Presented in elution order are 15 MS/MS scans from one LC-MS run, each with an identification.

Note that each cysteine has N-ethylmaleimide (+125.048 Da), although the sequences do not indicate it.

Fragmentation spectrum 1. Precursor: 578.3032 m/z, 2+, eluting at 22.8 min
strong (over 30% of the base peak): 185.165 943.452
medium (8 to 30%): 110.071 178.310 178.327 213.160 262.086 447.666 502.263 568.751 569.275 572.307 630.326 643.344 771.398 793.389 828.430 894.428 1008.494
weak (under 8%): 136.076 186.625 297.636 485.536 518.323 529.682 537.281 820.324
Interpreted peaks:
185.17 a2
213.16 b2
572.31 y5
643.34 y6
771.40 y8
828.43 y9
894.43 b10-H2O
943.45 y10
Putative IDs: {"VIDGGAAAQEPK": "90%"}
Mods: none
Calculated monoisotopic mass: 1154.5932 Da
Explained intensity: 57%

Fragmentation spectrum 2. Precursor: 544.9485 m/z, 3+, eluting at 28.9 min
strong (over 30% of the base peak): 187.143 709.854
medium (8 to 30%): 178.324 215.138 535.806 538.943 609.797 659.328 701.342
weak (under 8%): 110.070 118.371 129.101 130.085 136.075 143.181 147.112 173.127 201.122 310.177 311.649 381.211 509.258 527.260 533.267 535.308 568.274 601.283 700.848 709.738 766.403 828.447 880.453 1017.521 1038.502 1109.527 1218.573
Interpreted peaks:
110.07 Imm-H
129.10 y1-H2O
130.09 y1-NH3
136.08 Imm-Y
147.11 y1
173.13 int(TV-CO)
187.14 a2
201.12 int(TV)
215.14 b2
310.18 y2
381.21 y3
509.26 y9^2
538.94 prec-H2O^3
568.27 b11-H2O^2
601.28 y11-NH3^2
609.80 y11^2
659.33 y12^2
700.85 y13-H2O^2
701.34 y13-NH3^2
709.85 y13^2
766.40 y7
880.45 y8
1017.52 y9
1218.57 y11
Putative IDs: {"TLTVSNHNQSAVAYK": "99%"}
Mods: none
Calculated monoisotopic mass: 1631.8267 Da
Explained intensity: 87%

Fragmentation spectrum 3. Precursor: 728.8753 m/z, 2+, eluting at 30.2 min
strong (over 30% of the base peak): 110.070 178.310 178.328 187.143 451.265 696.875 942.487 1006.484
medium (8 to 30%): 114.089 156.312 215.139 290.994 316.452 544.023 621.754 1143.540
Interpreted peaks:
110.07 Imm-H
187.14 a2
215.14 b2
451.27 b4
696.88 prec-CH4SO^2
942.49 y9-CH4SO
1006.48 y9
1143.54 y10
Putative IDs: {"TIVHPLNTESAM(ox)K": "90%"}
Mods: oxidation on M12
Calculated monoisotopic mass: 1455.7392 Da
Explained intensity: 70%

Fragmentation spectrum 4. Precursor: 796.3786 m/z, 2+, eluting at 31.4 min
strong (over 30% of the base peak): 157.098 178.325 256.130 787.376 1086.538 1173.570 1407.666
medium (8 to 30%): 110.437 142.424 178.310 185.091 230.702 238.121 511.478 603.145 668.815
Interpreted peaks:
157.10 a2
185.09 b2
238.12 b3-H2O
256.13 b3
668.82 y11^2
787.38 prec-H2O^2
1086.54 y9
1173.57 y10
1407.67 y12
Putative IDs: {"SPAYSGSNRPISCK": "90%"}
Mods: only the fixed ones
Calculated monoisotopic mass: 1590.7460 Da
Explained intensity: 71%

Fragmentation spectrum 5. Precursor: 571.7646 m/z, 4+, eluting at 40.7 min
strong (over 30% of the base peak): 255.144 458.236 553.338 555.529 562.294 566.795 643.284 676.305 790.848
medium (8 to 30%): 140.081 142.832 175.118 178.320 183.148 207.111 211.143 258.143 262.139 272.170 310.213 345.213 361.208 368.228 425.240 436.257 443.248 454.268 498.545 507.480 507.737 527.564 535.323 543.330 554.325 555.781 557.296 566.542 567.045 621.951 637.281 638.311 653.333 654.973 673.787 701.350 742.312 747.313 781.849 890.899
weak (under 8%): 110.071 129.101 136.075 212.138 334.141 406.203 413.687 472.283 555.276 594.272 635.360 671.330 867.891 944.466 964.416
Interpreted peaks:
110.07 Imm-H
136.08 Imm-Y
175.12 y1
258.14 b3
334.14 int(VM(ox)S)
406.20 y4
413.69 y8^2
507.48 y19^4
527.56 y15^3
594.27 y17^3
643.28 y18^3
673.79 y13^2
676.31 y19^3
742.31 y14^2
790.85 y15^2
890.90 y17^2
964.42 y18^2
Putative IDs: {"SGLVM(ox)SLPHGYDGQGPEHSSGR": "90%"}
Mods: oxidation on M5
Calculated monoisotopic mass: 2283.0338 Da
Explained intensity: 26%

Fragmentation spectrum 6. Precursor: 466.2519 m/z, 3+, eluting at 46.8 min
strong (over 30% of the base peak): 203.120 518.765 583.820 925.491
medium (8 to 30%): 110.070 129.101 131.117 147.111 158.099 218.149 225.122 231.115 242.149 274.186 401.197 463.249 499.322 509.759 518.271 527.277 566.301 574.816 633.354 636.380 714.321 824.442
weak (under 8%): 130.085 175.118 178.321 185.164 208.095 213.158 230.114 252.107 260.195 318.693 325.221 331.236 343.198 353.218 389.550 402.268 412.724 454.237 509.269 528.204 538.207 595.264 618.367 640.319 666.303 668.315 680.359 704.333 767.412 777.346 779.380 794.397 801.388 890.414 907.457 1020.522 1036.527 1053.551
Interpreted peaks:
110.07 Imm-H
129.10 y1-H2O
130.09 y1-NH3
147.11 y1
185.16 int(VL-CO)
203.12 a2
213.16 int(VL)
230.11 int(QT)
231.12 b2
242.15 int(LQ)
260.20 y2
318.69 y6^2
331.24 y3
343.20 int(LQT)
353.22 int(PAAL)
389.55 y11^3
402.27 y4
412.72 y8^2
454.24 y9-H2O^2
463.25 y9^2
499.32 y5
518.27 y10-H2O^2
518.77 y10-NH3^2
527.28 y10^2
574.82 y11-H2O^2
583.82 y11^2
633.35 y12^2
636.38 y6
767.41 y7
824.44 y8
925.49 y9
1036.53 y10-NH3
1053.55 y10
Putative IDs: {"MVLQTGMHPAALK": "99%"}
Mods: none
Calculated monoisotopic mass: 1395.7367 Da
Explained intensity: 72%

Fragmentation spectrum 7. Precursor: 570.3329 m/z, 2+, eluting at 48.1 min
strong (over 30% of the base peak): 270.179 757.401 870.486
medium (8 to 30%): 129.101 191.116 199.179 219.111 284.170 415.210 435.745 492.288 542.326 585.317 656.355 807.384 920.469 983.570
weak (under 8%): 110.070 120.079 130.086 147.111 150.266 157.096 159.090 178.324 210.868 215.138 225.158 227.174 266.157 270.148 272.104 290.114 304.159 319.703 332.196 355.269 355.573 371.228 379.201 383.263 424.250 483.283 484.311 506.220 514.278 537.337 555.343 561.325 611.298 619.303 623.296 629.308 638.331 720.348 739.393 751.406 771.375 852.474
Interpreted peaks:
110.07 Imm-H
129.10 a2
130.09 y1-NH3
147.11 y1
157.10 b2
199.18 int(II-CO)
215.14 int(IT)
227.17 int(II)
270.18 b3
284.17 y2
355.27 a4
379.20 y7^2
383.26 b4
415.21 y3
435.75 y8^2
483.28 y9-H2O^2
484.31 b5
492.29 y9^2
514.28 y4
537.34 b6-H2O
555.34 b6
561.33 prec-H2O^2
585.32 y5
656.36 y6
739.39 y7-H2O
757.40 y7
852.47 y8-H2O
870.49 y8
983.57 y9
Putative IDs: {"GVIITAAVMHK": "99%"}
Mods: none
Calculated monoisotopic mass: 1138.6533 Da
Explained intensity: 73%

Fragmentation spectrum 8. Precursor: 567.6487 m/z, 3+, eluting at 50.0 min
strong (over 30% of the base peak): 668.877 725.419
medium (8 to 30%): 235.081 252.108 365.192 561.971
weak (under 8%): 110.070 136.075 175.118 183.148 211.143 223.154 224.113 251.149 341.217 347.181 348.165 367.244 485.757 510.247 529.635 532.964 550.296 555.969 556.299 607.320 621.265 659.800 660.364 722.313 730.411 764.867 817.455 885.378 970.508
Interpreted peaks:
110.07 Imm-H
175.12 y1
183.15 int(IP-CO)
211.14 int(IP)
223.15 int(HI-CO)
224.11 a2
235.08 b2-NH3
251.15 int(HI)
252.11 b2
347.18 b3-H2O
348.17 b3-NH3
365.19 b3
367.24 int(PLR)
485.76 y9^2
529.64 y14^3
561.97 prec-NH3^3
660.36 y12-NH3^2
668.88 y12^2
725.42 y13^2
970.51 y9
Putative IDs: {"NHIPLRPPSAASWVR": "90%"}
Mods: none
Calculated monoisotopic mass: 1699.9271 Da
Explained intensity: 86%

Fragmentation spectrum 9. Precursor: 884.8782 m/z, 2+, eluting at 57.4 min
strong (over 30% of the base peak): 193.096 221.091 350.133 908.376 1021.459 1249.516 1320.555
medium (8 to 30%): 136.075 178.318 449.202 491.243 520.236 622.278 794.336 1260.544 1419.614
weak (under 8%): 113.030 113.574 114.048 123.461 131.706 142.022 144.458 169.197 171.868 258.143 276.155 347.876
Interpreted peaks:
136.08 Imm-Y
193.10 a2
221.09 b2
258.14 y2-H2O
276.16 y2
350.13 b3
449.20 b4
491.24 y4
520.24 b5
622.28 y5
794.34 y7
908.38 y8
1021.46 y9
1249.52 y10
1320.56 y11
1419.61 y12
Putative IDs: {"GYEVACINGDMSQEK": "99%"}
Mods: only the fixed ones
Calculated monoisotopic mass: 1767.7444 Da
Explained intensity: 87%

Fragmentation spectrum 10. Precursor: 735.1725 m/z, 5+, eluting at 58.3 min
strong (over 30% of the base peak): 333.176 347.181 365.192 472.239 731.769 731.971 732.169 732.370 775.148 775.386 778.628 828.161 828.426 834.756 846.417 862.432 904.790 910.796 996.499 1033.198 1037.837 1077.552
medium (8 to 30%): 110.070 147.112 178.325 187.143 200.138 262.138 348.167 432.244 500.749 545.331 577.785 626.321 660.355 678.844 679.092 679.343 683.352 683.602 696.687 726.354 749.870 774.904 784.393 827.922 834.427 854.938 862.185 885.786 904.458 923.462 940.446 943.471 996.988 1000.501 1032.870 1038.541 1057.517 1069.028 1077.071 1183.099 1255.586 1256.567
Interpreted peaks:
110.07 Imm-H
147.11 y1
200.14 a2
262.14 y2
333.18 y3
347.18 b3-H2O
348.17 b3-NH3
365.19 b3
432.24 y4
472.24 y9^2
500.75 y10^2
545.33 y5
577.79 y12^2
660.36 y6
731.77 prec-NH3^5
731.97 prec-NH3^5+i
732.17 prec-NH3^5+2i
732.37 prec-NH3^5+3i
775.39 y7
784.39 b14-H2O^2
846.42 y8
943.47 y9
1000.50 y10
1057.52 y11
Putative IDs: {"QVHPDPSLLTRPEDIEHNRPVSPGGPADDLVADK": "90%"}
Mods: none
Calculated monoisotopic mass: 3670.8340 Da
Explained intensity: 42%
Protein: Proteophosphoglycan ppg1 (FGENESH: predicted gene_1.696, A0A0K3C8M9)

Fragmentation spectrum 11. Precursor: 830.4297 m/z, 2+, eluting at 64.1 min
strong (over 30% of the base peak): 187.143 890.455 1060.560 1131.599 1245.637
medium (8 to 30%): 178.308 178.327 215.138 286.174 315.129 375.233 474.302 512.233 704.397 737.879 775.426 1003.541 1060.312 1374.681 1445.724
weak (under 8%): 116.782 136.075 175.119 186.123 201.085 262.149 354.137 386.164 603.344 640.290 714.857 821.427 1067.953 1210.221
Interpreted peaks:
175.12 y1
187.14 a2
201.09 int(AE)
215.14 b2
262.15 y2
286.17 b3
315.13 int(AEN)
375.23 y3
386.16 int(AENA)
474.30 y4
512.23 b5-NH3
603.34 y5
640.29 b7-NH3
704.40 y6
714.86 y14-NH3^2
775.43 y7
821.43 prec-H2O^2
890.46 y8
1003.54 y9
1060.56 y10
1131.60 y11
1245.64 y12
1374.68 y13
1445.72 y14
Putative IDs: {"TLAENAGLDATEVLSR": "99%"}
Mods: none
Calculated monoisotopic mass: 1658.8475 Da
Explained intensity: 87%

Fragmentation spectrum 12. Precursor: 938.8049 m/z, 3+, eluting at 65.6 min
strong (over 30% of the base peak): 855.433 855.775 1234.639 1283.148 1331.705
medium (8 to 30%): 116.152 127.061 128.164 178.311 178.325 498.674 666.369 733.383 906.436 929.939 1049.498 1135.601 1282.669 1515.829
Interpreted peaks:
666.37 y13^2
733.38 y7
906.44 b8
1135.60 y11
1234.64 y12
1282.67 y24^2
1331.71 y13
1515.83 y15
Putative IDs: {"SYPPNSLFHQQPSPVTSTISVGEVSR": "90%"}
Mods: none
Calculated monoisotopic mass: 2813.3984 Da
Explained intensity: 40%

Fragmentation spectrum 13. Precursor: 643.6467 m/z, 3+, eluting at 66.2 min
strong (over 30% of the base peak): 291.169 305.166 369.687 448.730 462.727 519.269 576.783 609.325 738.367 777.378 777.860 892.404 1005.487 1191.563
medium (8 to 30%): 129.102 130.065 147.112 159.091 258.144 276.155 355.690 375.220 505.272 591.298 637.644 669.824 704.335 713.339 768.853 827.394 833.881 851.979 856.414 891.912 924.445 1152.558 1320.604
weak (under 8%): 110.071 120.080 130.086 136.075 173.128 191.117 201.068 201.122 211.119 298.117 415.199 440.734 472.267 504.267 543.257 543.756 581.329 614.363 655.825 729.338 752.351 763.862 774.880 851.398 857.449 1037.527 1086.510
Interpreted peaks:
110.07 Imm-H
120.08 Imm-F
129.10 y1-H2O
130.09 y1-NH3
147.11 y1
159.09 Imm-W
211.12 b2-NH3
258.14 y2-H2O
276.16 y2
305.17 b5^2
369.69 b6^2
415.20 int(WLD)
462.73 b7^2
472.27 b4
504.27 y4
519.27 b8^2
576.78 b9^2
581.33 a5
591.30 y5
609.33 b5
637.64 prec-H2O^3
669.82 b10^2
704.34 b11-H2O^2
713.34 b11^2
729.34 y11^2
738.37 b6
768.85 b12-H2O^2
777.38 y6
777.86 b12^2
827.39 b13^2
851.40 y13^2
891.91 b14^2
892.40 y7
924.45 b7
1005.49 y8
1037.53 b8
1152.56 b9
1191.56 y9
1320.60 y10
Putative IDs: {"ARFPHEWLDWSEVEK": "99%"}
Mods: none
Calculated monoisotopic mass: 1927.9217 Da
Explained intensity: 80%

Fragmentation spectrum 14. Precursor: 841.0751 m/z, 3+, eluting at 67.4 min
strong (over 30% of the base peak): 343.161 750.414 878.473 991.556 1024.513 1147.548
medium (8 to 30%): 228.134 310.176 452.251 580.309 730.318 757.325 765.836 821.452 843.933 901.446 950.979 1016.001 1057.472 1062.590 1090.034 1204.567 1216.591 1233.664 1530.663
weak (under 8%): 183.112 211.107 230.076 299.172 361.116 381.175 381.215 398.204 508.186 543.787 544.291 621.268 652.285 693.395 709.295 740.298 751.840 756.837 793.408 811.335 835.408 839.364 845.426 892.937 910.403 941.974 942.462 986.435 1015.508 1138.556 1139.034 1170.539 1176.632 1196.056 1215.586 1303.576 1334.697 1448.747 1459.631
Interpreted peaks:
211.11 b2-NH3
228.13 b2
230.08 int(ND)
299.17 int(NAL)
310.18 y2
343.16 b3
361.12 int(NDM)
381.22 y3
452.25 y4
508.19 int(NDMF)
580.31 y5
621.27 b5
693.40 y6
730.32 b13^2
750.41 y7
756.84 b14-H2O^2
757.33 b14-NH3^2
765.84 b14^2
793.41 y16^2
821.45 y8
835.41 prec-NH3^3
843.93 y17^2
878.47 y9
892.94 y18-NH3^2
901.45 y18^2
941.97 y19-H2O^2
942.46 y19-NH3^2
950.98 y19^2
991.56 y10
1015.51 y20-H2O^2
1016.00 y20-NH3^2
1024.51 y20^2
1062.59 y11
1090.03 y21^2
1139.03 y22-NH3^2
1147.55 y22^2
1176.63 y12
1196.06 y23-NH3^2
1204.57 y23^2
1233.66 y13
1334.70 y14
1448.75 y15
1459.63 b13
1530.66 b14
Putative IDs: {"LNDMFVDTHNTGNALGAGLQAAYK": "99%"}
Mods: none
Calculated monoisotopic mass: 2520.2067 Da
Explained intensity: 84%

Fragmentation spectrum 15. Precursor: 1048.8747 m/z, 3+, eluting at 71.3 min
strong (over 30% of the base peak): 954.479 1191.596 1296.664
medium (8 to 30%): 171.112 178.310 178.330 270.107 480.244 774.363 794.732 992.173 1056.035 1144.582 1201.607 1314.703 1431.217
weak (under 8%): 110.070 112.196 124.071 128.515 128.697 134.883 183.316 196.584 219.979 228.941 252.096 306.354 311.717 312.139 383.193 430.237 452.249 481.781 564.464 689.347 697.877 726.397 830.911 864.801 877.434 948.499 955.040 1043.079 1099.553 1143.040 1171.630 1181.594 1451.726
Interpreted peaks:
110.07 Imm-H
171.11 b2
270.11 int(PGD)
383.19 int(LPGD)
430.24 y4
480.24 int(PGDPL)
689.35 y7
726.40 y15^2
877.43 y9
954.48 y30^3
992.17 y31^3
1056.04 y22^2
1099.55 y23^2
1144.58 y12
1191.60 y25^2
1201.61 y13
1296.66 y27^2
1314.70 y14
1431.22 y30^2
Putative IDs: {"VALPGDPLPSSPSSSSTLHLGPGLSTSTAPASR": "90%"}
Mods: none
Calculated monoisotopic mass: 3143.6099 Da
Explained intensity: 74%

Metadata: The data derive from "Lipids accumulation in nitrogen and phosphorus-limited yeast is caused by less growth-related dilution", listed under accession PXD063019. The study's record names Yarrowia lipolytica and Rhodotorula toruloides. Experimental condition: strain: IFO0880; material: cells; method: label-free data-dependent acquisition, Orbitrap Fusion Lumos. For digestion, trypsin was used. MS2 fragmentation method: HCD.